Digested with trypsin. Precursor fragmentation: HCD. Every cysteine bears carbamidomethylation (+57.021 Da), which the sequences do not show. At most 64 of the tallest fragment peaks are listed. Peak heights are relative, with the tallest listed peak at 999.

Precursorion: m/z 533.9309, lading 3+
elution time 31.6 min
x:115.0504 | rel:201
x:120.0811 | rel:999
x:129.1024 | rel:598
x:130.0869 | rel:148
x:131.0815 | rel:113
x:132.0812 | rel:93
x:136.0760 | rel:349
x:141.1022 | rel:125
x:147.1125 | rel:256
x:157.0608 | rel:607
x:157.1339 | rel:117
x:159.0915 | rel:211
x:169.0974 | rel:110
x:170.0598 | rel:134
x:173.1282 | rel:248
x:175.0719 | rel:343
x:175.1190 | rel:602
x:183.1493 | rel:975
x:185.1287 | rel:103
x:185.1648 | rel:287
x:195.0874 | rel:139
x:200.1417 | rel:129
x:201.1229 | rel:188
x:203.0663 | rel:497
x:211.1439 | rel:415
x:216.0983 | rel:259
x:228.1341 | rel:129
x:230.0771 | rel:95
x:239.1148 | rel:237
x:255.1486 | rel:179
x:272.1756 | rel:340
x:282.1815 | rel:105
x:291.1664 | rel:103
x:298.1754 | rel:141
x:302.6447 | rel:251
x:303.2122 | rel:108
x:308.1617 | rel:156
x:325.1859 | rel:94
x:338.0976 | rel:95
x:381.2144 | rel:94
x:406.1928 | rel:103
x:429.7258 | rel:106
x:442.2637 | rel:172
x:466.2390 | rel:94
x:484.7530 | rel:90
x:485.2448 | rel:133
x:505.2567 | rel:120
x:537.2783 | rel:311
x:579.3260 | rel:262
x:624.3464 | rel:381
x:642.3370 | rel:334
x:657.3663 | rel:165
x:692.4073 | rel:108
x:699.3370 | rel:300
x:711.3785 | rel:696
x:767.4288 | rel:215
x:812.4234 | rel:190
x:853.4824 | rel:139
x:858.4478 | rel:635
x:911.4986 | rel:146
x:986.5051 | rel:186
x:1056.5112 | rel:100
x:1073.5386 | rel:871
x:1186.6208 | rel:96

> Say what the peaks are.
175.12 is y1 +R | 303.21 is y2 +K | 624.35 is y5 +SSF | 711.38 is y6 +S | 858.45 is y7 +F | 429.73 is y7++ | 986.51 is y8 +Q | 1073.54 is y9 +S | 1186.62 is y10 +I | 642.34 is y11++ +P | 203.07 is b2 +SD | 484.75 is y8-H2O++ | 485.24 is y8-NH3++ | 1056.51 is y9-NH3 | 175.07 is a2 | 298.18 is PIS internal | 325.19 is NPI internal | 120.08 is immonium F

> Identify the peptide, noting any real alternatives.
#1 SDNPISQFSSSFKR (high)

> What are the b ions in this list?
b2.

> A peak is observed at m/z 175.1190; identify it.
Ion: y1. m/z: 175.1190. Corresponds to the last residue (R), charge 1+.

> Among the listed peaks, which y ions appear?
y1, y2, y5, y6, y7, y8, y9, y10 and y11.